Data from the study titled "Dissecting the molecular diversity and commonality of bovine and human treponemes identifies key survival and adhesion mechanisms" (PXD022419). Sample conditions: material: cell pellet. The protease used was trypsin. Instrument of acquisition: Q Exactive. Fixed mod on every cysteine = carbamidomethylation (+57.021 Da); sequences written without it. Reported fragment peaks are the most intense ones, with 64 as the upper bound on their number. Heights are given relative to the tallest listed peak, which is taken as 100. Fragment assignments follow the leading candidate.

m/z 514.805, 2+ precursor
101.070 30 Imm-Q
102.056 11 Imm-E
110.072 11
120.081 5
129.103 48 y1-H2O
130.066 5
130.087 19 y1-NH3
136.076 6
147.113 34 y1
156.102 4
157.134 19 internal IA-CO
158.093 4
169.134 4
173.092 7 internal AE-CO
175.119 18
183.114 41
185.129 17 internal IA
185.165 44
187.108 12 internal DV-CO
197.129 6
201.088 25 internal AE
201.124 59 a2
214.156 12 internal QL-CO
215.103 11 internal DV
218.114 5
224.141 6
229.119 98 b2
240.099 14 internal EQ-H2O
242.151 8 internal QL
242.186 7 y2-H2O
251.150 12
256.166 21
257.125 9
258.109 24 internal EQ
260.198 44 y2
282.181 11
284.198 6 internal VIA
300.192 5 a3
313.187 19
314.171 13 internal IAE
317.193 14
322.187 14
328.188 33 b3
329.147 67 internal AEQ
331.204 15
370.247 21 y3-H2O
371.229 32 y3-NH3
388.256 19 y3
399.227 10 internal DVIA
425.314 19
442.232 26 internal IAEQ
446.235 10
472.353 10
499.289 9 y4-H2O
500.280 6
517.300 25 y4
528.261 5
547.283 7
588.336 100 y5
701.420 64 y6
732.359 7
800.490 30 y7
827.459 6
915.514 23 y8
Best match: LDVIAEQLK (confidence 0.99)
Mods: none
Molecular formula: C46H81N11O15
Backbone bonds with an ion: 8 of 8
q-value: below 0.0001
Measured neutral mass: 1027.595 Da
Order not fixed by the main ion series: none